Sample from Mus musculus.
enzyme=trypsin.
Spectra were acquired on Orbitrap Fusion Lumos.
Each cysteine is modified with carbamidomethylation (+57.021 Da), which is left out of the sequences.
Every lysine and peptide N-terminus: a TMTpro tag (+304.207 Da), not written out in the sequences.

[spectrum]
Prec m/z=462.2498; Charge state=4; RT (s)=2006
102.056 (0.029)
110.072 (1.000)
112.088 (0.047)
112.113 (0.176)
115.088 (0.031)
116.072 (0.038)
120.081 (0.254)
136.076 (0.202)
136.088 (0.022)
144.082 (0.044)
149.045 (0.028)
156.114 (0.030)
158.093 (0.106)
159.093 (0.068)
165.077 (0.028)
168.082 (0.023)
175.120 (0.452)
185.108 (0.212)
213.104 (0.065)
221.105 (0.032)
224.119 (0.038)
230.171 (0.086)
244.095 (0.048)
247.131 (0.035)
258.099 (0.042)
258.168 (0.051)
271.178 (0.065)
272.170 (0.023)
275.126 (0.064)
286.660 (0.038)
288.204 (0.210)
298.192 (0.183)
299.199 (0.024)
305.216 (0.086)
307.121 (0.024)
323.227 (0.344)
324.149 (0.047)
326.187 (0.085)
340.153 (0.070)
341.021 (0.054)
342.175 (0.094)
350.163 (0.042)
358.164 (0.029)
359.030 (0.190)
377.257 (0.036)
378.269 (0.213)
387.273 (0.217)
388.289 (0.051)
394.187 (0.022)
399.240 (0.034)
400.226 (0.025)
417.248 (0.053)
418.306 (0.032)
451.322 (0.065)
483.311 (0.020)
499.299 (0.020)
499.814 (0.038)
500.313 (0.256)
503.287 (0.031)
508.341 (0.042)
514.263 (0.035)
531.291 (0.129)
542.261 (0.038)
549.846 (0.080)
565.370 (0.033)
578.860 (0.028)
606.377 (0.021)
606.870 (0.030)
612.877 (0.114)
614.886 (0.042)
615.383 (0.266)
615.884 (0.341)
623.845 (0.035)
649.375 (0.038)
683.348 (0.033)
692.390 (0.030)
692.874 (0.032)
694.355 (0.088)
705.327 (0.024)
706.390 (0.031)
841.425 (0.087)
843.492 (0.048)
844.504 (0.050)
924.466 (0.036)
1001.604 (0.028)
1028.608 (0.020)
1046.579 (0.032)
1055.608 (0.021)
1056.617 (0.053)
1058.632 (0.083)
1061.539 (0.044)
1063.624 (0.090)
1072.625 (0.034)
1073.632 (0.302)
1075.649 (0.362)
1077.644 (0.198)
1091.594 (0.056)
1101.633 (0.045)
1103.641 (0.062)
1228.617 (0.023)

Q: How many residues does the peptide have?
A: A total of 11 residues.

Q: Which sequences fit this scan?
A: IWYHTFYNELR
Confidence: 99%

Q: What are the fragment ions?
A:
m/z 102.056: imm. E
m/z 110.072: imm. H
m/z 112.088: imm. R-NH3
m/z 120.081: imm. F
m/z 136.076: imm. Y
m/z 158.093: y1-NH3+
m/z 159.093: imm. W
m/z 175.120: y1+
m/z 271.178: y2-NH3+
m/z 288.204: y2+
m/z 305.216: intact tag
m/z 399.240: y3-H2O+
m/z 417.248: y3+
m/z 514.263: y4-NH3+
m/z 531.291: y4+
m/z 694.355: y5+
m/z 841.425: y6+
m/z 924.466: y7-H2O+